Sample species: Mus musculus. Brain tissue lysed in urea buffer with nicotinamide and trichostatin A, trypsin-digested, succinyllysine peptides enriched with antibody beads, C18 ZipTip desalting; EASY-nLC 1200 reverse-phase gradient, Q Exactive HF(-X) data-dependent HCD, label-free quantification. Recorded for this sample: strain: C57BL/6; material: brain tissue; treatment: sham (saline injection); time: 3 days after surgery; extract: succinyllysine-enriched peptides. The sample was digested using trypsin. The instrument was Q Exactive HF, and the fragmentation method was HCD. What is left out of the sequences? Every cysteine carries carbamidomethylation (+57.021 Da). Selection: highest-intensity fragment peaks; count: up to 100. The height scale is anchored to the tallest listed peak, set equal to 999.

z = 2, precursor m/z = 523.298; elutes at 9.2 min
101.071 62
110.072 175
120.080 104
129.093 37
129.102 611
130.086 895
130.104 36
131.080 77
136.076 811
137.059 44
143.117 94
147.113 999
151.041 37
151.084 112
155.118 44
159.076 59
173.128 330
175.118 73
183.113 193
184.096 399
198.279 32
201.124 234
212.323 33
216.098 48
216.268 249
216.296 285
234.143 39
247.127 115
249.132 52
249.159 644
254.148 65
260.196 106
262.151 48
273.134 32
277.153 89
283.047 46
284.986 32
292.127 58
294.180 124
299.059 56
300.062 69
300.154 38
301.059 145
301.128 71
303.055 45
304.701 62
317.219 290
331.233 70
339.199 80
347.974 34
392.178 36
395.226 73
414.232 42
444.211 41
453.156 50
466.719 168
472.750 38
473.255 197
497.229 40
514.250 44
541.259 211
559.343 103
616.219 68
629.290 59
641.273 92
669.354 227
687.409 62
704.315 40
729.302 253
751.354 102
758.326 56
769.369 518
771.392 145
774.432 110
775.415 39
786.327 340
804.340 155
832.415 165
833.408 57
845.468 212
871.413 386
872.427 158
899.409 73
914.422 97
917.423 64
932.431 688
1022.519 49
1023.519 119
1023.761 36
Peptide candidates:
* LSASQK[Succinyl]ALK, very likely, 90%
Mods: succinylation on K6
Chemical formula: C45H80N12O16
Theoretical neutral mass: 1044.5815 Da
Matched intensity: 33%
Cleavages seen: 7 of 8
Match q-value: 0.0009
Protein: Cytochrome c oxidase subunit 4 isoform 1, mitochondrial (Cox4i1, P19783)
Protein positions: 55-63
Measured neutral mass: 1044.581 Da
Cleavage: one end was not made by the enzyme
Residues whose order the peaks leave open: L1-S2
Peak identities:
101.071,Q immonium
129.102,y1-18
130.086,y1-17
130.104,y1-18 isotope
147.113,y1
173.128,a2
183.113,b2-18
201.124,b2
254.148,b3-18
260.196,y2
331.233,y3
414.232,y7-18^2+
559.343,y4
687.409,y5
769.369,b7-17
774.432,y6
845.468,y7